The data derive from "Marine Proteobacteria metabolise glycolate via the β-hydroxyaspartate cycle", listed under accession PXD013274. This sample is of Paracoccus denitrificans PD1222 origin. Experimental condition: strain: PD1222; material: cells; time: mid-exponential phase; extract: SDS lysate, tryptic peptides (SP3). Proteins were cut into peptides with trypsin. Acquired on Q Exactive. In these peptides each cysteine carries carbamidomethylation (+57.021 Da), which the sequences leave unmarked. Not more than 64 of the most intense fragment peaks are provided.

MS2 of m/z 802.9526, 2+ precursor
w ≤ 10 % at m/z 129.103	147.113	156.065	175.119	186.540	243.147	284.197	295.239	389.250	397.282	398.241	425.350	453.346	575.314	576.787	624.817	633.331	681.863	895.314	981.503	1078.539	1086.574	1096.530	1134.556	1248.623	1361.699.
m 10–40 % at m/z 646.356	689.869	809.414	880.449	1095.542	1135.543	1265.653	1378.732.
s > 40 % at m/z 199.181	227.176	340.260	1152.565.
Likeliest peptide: LILIGNTAYAGENKK
Match probability: 99%
Mods: none
Chemical formula: C72H121N19O22
Theoretical neutral mass: 1603.8934 Da
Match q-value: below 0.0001
Protein match: Phosphoenolpyruvate carboxykinase (ATP) (pckA, A1B5Z2)
Residues: 186-200
Species: Paracoccus denitrificans
Order not shown by the fragments: G11-E12, N13-K14
Explained peaks:
- 227.176: b2
- 199.181: a2
- 1152.565: y11
- 340.260: b3
- 1265.653: y12
- 1378.732: y13
- 880.449: y8
- 1095.542: y10
- 809.414: y7
- 646.356: y6
- 1135.543: y11-NH3
- 689.869: y13²⁺
- 981.503: y9
- 575.314: y5
- 576.787: y11²⁺
- 284.197: internal LIG
- 633.331: y12²⁺
- 129.103: y1-H2O
- 425.350: a4
- 389.250: y3
- 1248.623: y12-NH3
- 397.282: internal ILIG
- 453.346: b4
- 243.147: internal NK
- 1134.556: y11-H2O
- 398.241: internal LIGN
- 1361.699: y13-NH3
- 147.113: y1
- 624.817: y12-NH3²⁺